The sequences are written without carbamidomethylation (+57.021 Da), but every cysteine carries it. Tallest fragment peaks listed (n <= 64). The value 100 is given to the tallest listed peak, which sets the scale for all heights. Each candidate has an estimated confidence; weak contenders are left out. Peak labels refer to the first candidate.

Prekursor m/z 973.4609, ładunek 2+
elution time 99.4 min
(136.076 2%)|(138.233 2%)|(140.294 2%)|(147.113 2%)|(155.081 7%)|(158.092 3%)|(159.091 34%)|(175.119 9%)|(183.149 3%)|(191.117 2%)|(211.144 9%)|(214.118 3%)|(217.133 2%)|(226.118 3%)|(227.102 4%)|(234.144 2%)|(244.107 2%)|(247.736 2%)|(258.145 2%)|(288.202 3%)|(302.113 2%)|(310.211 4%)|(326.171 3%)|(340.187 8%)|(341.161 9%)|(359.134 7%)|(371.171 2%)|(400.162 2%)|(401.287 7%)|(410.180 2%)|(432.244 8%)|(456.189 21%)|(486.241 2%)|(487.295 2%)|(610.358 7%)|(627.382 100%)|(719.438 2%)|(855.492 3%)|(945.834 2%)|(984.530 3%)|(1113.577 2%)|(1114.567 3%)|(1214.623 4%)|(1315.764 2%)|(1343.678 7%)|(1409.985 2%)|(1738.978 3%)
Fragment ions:
627.382 y5
159.091 imm(W)
456.189 b4
175.119 y1
341.161 b3
340.187 PEL internal
1343.678 y11
155.081 b2
401.287 y3
610.358 y5-NH3
359.134 GWD internal
1214.623 y10
227.102 PE internal
326.171 IDP internal
158.092 y1-NH3
984.530 y8
855.492 y7
288.202 y2
302.113 WD internal
1113.577 y9
244.107 GW internal
Sequences that fit:
  PGWDFETEEIDPELLR [99%]
Molecular formula: C88H128N20O30; Explained intensity: 77%; Protein: Large ribosomal subunit protein uL18 (RPL5, P26321); Taxon: Saccharomyces cerevisiae; Peptide ends: one end was not made by the enzyme

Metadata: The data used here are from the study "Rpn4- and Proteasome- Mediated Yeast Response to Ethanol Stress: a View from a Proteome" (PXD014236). The material is from Saccharomyces cerevisiae. Sample conditions: medium: YPD. Peptides were produced with trypsin as the protease. Analysis was carried out on Q Exactive HF.